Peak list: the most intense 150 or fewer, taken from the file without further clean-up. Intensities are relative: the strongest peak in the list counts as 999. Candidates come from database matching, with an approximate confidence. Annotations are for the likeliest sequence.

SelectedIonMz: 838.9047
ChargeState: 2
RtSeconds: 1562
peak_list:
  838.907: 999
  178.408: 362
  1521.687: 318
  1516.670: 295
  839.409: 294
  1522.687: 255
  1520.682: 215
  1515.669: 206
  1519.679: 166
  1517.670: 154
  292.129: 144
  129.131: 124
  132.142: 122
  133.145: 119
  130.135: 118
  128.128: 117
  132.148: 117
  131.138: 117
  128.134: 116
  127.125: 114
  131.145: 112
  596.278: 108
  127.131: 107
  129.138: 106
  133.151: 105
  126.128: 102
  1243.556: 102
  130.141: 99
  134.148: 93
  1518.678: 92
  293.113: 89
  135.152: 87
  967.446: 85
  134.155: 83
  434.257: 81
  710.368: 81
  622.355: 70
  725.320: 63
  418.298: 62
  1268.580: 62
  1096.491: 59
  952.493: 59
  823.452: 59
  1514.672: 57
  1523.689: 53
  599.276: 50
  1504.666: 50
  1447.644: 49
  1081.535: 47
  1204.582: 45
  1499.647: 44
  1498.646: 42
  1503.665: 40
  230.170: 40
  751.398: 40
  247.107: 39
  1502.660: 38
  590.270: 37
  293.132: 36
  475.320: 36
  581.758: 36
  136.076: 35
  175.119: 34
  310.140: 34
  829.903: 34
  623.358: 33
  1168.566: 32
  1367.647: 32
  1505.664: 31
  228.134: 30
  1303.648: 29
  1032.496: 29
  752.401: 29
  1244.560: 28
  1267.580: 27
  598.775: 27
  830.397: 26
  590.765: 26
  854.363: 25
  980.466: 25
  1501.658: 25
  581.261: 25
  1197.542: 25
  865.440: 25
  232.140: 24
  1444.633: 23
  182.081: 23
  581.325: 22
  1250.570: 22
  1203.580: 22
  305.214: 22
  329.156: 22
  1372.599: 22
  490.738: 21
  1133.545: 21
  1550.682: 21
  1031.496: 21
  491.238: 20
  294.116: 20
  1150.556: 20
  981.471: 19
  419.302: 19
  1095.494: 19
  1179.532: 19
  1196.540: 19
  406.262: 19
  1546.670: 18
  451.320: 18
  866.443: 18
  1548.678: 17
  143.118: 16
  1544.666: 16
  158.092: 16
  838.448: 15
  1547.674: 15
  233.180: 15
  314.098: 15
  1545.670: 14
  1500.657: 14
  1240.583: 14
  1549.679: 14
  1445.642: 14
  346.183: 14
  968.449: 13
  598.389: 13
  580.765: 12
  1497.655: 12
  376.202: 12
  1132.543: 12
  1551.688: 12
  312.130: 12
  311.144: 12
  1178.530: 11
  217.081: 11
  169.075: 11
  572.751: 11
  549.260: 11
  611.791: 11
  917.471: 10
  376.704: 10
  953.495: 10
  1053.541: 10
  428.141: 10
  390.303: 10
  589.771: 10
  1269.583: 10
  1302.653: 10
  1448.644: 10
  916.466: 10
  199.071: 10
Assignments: 175.119 (y1+); 232.140 (y2+); 346.183 (y3+); 596.278 (y5+); 725.320 (y6+); 854.363 (y7+); 967.446 (y8+); 1096.491 (y9+); 1243.556 (y10+); 434.257 (b1+); 581.325 (b2+); 710.368 (b3+); 823.452 (b4+); 952.493 (b5+); 1081.535 (b6+); 1168.566 (b7+); 158.092 (y1-NH3+); 329.156 (y3-NH3+); 491.238 (y4-H2O+); 1150.556 (b7-H2O+); 406.262 (a1+); 1053.541 (a6+); 829.903 (precursor-H2O++); 838.907 (precursor++); 136.076 (imm Y); 305.214 (tag ion); 126.128 (tag reporter); 127.125 (tag reporter); 127.131 (tag reporter); 128.128 (tag reporter); 128.134 (tag reporter); 129.131 (tag reporter); 129.138 (tag reporter); 130.135 (tag reporter); 130.141 (tag reporter); 131.138 (tag reporter); 131.145 (tag reporter); 132.142 (tag reporter); 132.148 (tag reporter); 133.145 (tag reporter); 133.151 (tag reporter); 134.148 (tag reporter); 134.155 (tag reporter); 135.152 (tag reporter); 830.397 (precursor-H2O++ iso1); 839.409 (precursor++ iso1); 953.495 (b5+ iso1); 968.449 (y8+ iso1); 1244.560 (y10+ iso1)
Top candidate: (tmtpro)-EFELEESYNGR
Conf.: confident, 99%
PTMs: a TMTpro tag on the N-terminus
Intensity explained: 50%
Cleavages seen: 10 of 10
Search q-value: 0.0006
From protein: FK506-binding protein 15 (FKBP15, Q5T1M5)
Residues: 901-911
Measured neutral mass: 1675.795 Da
Residues the ladder does not order: none

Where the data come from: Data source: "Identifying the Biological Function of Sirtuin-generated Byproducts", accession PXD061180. The origin of the sample is Homo sapiens. Digestion of the proteins employed trypsin. Run on Orbitrap Fusion Lumos, fragmented with HCD.